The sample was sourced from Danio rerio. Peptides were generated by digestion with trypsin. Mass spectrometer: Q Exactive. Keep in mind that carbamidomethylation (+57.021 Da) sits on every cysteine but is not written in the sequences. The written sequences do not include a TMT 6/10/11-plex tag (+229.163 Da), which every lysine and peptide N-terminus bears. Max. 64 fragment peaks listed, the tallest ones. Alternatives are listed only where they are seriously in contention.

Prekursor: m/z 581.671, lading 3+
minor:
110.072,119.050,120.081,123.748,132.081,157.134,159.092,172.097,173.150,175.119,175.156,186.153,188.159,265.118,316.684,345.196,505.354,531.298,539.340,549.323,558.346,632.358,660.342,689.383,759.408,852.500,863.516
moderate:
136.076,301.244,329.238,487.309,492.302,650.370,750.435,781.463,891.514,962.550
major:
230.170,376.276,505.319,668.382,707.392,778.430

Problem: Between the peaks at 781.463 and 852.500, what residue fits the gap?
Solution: Spacing 71.037 -> alanine (A), residue mass 71.037.

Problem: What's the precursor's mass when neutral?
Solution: Taking the proton mass 1.00728 off the m/z and then multiplying by 3 gives 1741.991 Da.

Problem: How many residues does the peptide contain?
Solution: Length: 12 residues.

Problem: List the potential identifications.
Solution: {"VYGTGALALYEK": "99%"}

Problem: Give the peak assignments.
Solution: 376.276 (y1 +K), 505.319 (y2 +E), 668.382 (y3 +Y), 781.463 (y4 +L), 852.500 (y5 +A), 329.238 (b1 +V), 492.302 (b2 +Y), 549.323 (b3 +G), 650.370 (b4 +T), 707.392 (b5 +G), 778.430 (b6 +A), 891.514 (b7 +L), 962.550 (b8 +A), 487.309 (y2-H2O), 632.358 (b4-H2O), 689.383 (b5-H2O), 301.244 (a1), 750.435 (a6), 863.516 (a7), 136.076 (imm Y), 230.170 (whole tag)

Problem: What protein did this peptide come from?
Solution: ATP synthase subunit gamma (atp5f1c, A0A8M1P526), residues 63 to 74.

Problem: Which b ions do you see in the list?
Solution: b1, b2, b3, b4, b5, b6, b7 and b8.

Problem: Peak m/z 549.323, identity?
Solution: At m/z 549.323: b3, corresponding to the first 3 residues (VYG), charge 1+.

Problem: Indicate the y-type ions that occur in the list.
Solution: y1, y2, y3, y4 and y5.